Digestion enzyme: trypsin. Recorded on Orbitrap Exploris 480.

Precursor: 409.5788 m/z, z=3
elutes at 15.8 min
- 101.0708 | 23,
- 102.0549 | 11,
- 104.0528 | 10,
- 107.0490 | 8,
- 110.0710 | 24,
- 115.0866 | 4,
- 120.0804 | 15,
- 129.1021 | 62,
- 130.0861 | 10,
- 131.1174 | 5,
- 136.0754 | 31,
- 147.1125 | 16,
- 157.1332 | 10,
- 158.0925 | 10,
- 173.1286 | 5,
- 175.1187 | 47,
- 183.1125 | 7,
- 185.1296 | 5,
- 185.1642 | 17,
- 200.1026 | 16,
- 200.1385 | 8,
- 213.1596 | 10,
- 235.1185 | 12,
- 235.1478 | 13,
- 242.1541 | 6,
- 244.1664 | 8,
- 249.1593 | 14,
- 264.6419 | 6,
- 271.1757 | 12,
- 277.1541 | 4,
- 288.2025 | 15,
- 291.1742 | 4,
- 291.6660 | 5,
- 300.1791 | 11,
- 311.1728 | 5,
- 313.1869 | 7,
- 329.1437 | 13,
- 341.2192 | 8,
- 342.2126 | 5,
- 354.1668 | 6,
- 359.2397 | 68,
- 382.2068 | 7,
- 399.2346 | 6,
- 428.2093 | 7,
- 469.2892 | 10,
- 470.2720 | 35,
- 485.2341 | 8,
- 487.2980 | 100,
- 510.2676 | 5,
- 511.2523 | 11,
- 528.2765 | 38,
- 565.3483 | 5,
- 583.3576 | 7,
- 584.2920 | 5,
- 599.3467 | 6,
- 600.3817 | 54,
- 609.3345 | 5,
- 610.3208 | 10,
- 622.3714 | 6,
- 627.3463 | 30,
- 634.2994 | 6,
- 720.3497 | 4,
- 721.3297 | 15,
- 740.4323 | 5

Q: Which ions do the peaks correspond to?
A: 175.1187 y1 +R, 288.2025 y2 +I, 359.2397 y3 +A, 487.2980 y4 +Q, 600.3817 y5 +L, 200.1385 b2 +AK, 271.1757 b3 +A, 399.2346 b4 +Q, 528.2765 b5 +E, 264.6419 b5(2+), 627.3463 b6 +V, 740.4323 b7 +L, 158.0925 y1-NH3, 342.2126 y3-NH3, 469.2892 y4-H2O, 583.3576 y5-NH3, 183.1125 b2-NH3, 382.2068 b4-NH3, 510.2676 b5-H2O, 511.2523 b5-NH3, 609.3345 b6-H2O, 610.3208 b6-NH3, 599.3467 a6, 157.1332 internal-AI-CO, 185.1296 internal-AI, 185.1642 internal-VL-CO, 200.1026 internal-AQ, 213.1596 internal-VL, 313.1869 internal-LQA, 329.1437 internal-AQE, 341.2192 internal-VLQ, 101.0708 immonium Q, 102.0549 immonium E

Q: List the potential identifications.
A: {"AKAQEVLQAIR": "95%"}

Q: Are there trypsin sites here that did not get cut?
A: 1 missed, following K2.

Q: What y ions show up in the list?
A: y1, y2, y3, y4 and y5.

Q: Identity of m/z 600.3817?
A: mz=600.3817; ion=y5; description=the last 5 residues (LQAIR), charge 1+

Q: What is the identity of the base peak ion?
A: The ion observed at m/z 487.2980 is y4. It represents the last 4 residues (QAIR), charge 1+.